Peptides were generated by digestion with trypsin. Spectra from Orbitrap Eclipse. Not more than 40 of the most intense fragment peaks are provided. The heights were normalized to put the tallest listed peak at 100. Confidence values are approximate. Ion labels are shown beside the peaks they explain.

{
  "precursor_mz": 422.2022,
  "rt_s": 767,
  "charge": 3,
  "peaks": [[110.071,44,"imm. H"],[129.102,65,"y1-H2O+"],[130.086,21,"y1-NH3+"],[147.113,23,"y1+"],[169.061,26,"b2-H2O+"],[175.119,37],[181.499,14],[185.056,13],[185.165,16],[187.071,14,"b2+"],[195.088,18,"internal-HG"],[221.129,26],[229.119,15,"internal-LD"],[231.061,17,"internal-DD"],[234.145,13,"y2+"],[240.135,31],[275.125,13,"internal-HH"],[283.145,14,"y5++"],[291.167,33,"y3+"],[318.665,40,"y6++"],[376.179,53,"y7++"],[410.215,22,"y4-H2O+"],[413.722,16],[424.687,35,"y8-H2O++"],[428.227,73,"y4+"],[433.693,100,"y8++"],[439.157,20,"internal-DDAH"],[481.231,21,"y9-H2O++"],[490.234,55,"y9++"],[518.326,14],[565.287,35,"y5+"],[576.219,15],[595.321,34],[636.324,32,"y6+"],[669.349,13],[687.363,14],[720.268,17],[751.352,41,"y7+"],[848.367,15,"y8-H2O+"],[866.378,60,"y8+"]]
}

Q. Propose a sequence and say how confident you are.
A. EGVLDDAHHGSK - very strong, 99%

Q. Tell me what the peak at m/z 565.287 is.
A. Ion: y5+. m/z: 565.287. Corresponds to the last 5 residues (HHGSK), charge 1+.